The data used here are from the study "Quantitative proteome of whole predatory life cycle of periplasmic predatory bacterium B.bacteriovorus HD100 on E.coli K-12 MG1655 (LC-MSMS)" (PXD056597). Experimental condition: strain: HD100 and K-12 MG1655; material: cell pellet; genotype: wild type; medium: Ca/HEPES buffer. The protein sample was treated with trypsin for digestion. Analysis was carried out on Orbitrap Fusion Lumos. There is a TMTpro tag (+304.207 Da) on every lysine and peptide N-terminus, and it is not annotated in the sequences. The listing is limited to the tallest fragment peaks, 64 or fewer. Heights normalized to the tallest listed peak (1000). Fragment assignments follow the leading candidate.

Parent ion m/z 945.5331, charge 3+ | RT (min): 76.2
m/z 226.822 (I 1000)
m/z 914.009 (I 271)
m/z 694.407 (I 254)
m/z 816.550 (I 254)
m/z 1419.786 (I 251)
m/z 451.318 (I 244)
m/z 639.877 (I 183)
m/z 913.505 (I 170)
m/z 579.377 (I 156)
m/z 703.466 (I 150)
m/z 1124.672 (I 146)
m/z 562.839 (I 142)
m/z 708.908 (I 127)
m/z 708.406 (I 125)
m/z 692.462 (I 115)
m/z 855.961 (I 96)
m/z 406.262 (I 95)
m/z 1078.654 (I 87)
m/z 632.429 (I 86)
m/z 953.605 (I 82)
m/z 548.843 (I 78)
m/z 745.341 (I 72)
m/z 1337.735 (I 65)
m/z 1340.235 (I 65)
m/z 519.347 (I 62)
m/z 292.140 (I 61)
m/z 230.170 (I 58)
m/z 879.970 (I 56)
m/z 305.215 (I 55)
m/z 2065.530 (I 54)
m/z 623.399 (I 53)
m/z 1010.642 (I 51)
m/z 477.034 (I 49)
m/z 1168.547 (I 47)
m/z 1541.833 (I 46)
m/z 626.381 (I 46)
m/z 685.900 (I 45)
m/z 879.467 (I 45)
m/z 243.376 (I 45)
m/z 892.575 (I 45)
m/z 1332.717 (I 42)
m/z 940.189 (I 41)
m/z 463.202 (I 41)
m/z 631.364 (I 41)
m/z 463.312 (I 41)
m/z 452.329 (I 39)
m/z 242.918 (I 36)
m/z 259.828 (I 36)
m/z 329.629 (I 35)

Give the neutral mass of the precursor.
2833.577 Da, from (m/z − 1.00728) × 3.

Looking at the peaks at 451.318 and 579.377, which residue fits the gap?
The observed gap, 128.059, agrees with the residue mass of glutamine (Q), 128.059.

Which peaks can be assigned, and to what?
451.318 -> y(1) +K; 579.377 -> y(2) +Q; 692.462 -> y(3) +L; 892.575 -> y(5) +SL; 1078.654 -> y(6) +W; 1419.786 -> y(9) +PED; 855.961 -> y(12)++ +PGH; 406.262 -> b(1) +T; 519.347 -> b(2) +I; 632.429 -> b(3) +I; 703.466 -> b(4) +A; 816.550 -> b(5) +L; 953.605 -> b(6) +H; 1010.642 -> b(7) +G; 1124.672 -> b(8) +N; 562.839 -> b(8)++; 639.877 -> b(10)++ +PG; 708.406 -> b(11)++ +H; 631.364 -> b(10)-NH3++; 292.140 -> internal-PGH; 305.215 -> tag ion; 708.908 -> b(11)++ isotope

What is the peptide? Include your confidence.
TIIALHGNPGHPEDWSLLQK 99%

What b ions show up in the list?
b1, b2, b3, b4, b5, b6, b7, b8, b10 and b11.

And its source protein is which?
AMP-ligase (Bd3151, Q6MIK4), residues 3 to 22.

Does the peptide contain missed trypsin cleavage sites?
Missed cleavages: none.

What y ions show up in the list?
y1, y2, y3, y5, y6, y9 and y12.